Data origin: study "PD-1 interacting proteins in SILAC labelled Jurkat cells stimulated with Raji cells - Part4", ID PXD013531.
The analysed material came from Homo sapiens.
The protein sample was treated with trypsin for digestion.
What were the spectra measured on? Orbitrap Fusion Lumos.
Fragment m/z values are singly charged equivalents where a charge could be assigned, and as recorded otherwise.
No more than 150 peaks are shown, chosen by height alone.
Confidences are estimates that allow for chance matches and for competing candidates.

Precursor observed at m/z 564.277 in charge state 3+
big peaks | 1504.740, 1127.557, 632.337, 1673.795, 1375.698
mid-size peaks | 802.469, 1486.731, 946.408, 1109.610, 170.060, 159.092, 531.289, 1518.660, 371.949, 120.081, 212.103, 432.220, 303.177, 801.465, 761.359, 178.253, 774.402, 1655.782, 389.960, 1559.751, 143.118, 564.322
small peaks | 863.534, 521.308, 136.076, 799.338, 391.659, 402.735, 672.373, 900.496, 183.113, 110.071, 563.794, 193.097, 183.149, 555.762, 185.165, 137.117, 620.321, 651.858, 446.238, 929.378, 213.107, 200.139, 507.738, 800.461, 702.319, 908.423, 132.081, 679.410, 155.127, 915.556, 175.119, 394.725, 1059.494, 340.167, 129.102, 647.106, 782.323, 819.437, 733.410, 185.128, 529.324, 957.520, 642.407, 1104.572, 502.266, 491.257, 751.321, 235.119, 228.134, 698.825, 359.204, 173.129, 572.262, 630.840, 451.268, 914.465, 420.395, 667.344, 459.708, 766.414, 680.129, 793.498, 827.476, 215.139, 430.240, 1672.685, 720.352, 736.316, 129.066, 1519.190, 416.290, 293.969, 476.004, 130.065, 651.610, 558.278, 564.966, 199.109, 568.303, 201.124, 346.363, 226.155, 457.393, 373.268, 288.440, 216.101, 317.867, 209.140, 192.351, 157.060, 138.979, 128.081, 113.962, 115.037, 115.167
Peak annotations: 175.12: y1, 303.18: y2, 432.22: y3, 531.29: y4, 632.34: y5, 1104.57: y9, 630.84: y10++, 1375.70: y11, 1504.74: y12, 799.34: b6, 946.41: b7, 1059.49: b8, 1486.73: y12-H2O, 391.66: b6-NH3++, 929.38: b7-NH3, 572.26: b9-NH3++, 558.28: parent-H2O+++, 120.08: imm F, 159.09: imm W
Shortlist:
#1 WEDRPDFLTVEQR, very high, 99%
PTMs: none
Formula: C75H111N21O24
Theoretical neutral mass: 1689.8111 Da
Share of listed intensity explained: 35%
Backbone bonds with an ion: 11 of 12
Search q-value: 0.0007
Protein match: Tyrosine-protein kinase ZAP-70 (ZAP70, P43403)
Residues: 580-592
Taxon: Homo sapiens
Measured neutral mass: 1689.809 Da